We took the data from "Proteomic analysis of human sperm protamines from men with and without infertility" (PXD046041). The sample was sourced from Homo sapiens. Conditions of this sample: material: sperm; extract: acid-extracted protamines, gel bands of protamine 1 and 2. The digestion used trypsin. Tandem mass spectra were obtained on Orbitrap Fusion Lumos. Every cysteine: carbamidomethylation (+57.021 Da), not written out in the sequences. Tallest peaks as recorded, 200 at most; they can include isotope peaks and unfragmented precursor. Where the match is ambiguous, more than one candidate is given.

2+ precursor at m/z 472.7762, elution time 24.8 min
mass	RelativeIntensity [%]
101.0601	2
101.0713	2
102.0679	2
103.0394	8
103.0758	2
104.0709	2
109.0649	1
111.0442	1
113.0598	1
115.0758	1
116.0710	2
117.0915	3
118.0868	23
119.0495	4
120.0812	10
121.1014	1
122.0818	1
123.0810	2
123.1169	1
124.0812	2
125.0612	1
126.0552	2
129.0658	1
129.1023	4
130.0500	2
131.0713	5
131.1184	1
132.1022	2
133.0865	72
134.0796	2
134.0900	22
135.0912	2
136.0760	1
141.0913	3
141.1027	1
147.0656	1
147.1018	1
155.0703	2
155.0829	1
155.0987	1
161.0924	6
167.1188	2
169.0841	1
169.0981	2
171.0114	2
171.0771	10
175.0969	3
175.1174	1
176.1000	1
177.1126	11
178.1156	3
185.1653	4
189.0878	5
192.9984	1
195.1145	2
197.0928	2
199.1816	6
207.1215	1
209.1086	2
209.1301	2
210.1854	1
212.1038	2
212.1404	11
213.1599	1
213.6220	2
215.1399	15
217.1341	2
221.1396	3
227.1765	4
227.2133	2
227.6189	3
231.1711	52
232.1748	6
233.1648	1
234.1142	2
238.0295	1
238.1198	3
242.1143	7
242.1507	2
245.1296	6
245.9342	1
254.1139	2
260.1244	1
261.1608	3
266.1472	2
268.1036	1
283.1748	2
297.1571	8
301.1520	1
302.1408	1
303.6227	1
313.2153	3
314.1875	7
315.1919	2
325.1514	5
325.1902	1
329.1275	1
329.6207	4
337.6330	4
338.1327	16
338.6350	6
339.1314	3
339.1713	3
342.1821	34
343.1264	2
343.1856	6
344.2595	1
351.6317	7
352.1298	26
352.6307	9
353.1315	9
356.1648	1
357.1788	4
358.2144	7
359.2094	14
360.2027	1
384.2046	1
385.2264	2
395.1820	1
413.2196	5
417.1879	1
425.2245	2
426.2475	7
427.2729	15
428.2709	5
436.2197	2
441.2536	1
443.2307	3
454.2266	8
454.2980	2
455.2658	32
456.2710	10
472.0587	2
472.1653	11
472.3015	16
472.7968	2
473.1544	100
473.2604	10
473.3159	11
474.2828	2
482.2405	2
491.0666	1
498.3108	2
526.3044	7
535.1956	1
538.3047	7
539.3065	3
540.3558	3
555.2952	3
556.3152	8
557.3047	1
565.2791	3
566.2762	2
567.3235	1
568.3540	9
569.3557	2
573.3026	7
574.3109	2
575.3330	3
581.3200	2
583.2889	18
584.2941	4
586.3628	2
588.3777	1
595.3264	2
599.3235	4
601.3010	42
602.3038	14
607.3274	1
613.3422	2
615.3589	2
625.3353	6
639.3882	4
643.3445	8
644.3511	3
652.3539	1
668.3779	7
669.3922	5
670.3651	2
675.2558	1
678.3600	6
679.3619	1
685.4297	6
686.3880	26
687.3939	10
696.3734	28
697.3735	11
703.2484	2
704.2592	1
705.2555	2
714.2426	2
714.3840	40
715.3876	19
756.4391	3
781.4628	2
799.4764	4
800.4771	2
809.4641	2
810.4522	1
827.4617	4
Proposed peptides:
#1 TSAPPFILV - 0.99
Chemical formula: C46H73N9O12
Precursor error: -0.0 ppm
Matched intensity: 41%
Cleavages seen: 7 of 8
Protein: Isoform 3 of Calcium-binding tyrosine phosphorylation-regulated protein (CABYR, O75952-3)
Position in protein: 255-263
Precursor neutral mass: 943.538 Da
Peptide ends: one end was not made by the enzyme
Residues whose order the peaks leave open: T1-S2
Identified fragments:
118.0868 → y1
120.0812 → imm(F)
161.0924 → a2
171.0771 → b2-H2O
189.0878 → b2
213.1599 → y2-H2O
231.1711 → y2
232.1748 → y2 iso1
242.1143 → b3-H2O
260.1244 → b3
339.1713 → b4-H2O
342.1821 → int. PPF
343.1856 → int. PPF iso1
344.2595 → y3
357.1788 → b4
358.2144 → int. PFI
413.2196 → int. APPF
436.2197 → b5-H2O
454.2266 → b5
455.2658 → int. PPFI
456.2710 → int. PPFI iso1
473.3159 → y4-H2O
568.3540 → int. PPFIL
569.3557 → int. PPFIL iso1
573.3026 → a6
574.3109 → a6 iso1
583.2889 → b6-H2O
584.2941 → b6-H2O iso1
588.3777 → y5
601.3010 → b6
602.3038 → b6 iso1
685.4297 → y6
686.3880 → a7
687.3939 → a7 iso1
696.3734 → b7-H2O
697.3735 → b7-H2O iso1
714.3840 → b7
715.3876 → b7 iso1
799.4764 → a8
800.4771 → a8 iso1
809.4641 → b8-H2O
827.4617 → b8